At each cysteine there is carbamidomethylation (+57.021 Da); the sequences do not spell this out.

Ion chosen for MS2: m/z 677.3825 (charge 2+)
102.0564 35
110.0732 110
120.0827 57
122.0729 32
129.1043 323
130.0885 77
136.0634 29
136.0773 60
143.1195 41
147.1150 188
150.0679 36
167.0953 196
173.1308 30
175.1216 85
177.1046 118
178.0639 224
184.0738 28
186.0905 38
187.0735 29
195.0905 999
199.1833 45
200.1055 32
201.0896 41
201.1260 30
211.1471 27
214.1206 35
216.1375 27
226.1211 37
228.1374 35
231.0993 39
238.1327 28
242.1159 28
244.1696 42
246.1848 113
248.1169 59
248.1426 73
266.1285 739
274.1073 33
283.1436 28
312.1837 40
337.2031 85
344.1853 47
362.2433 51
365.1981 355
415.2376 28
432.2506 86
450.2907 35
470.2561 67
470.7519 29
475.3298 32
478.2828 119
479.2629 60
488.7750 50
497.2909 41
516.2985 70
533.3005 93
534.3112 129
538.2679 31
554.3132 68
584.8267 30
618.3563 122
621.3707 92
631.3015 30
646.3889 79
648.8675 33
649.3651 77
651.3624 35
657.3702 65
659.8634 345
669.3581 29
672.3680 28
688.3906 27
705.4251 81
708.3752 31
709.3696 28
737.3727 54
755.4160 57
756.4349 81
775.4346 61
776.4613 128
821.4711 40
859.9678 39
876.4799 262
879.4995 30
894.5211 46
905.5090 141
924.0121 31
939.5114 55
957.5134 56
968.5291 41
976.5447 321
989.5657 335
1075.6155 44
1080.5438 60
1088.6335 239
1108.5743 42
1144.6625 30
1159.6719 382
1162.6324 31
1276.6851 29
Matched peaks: 147.1150: y1 | 246.1848: y2 | 432.2506: y4 | 533.3005: y5 | 646.3889: y6 | 775.4346: y7 | 876.4799: y8 | 989.5657: y9 | 1088.6335: y10 | 1159.6719: y11 | 648.8675: y12++ | 195.0905: b2 | 266.1285: b3 | 365.1981: b4 | 478.2828: b5 | 708.3752: b7 | 821.4711: b8 | 1108.5743: b11 | 129.1043: y1-H2O | 130.0885: y1-NH3 | 248.1169: b3-H2O | 167.0953: a2 | 238.1327: a3 | 337.2031: a4 | 450.2907: a5 | 187.0735: GE internal | 231.0993: TE internal | 344.1853: ITE internal | 102.0564: imm E | 110.0732: imm H
Candidates, best first:
1. GHAVITELTGEVK	firm, 99%
Modified residues: none
Formula: C59H100N16O20
Theoretical neutral mass: 1352.7300 Da
Matched intensity: 55%
Protein: DNA-directed RNA polymerase subunit beta' (rpoC, P77839)

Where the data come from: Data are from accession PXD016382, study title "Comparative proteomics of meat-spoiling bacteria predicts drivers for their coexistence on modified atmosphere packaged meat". Conditions of this sample: material: bacterial cells; medium: meat simulation medium; time: exponential growth phase. Digestion: trypsin. Precursors were fragmented using HCD; instrument: Q Exactive HF-X.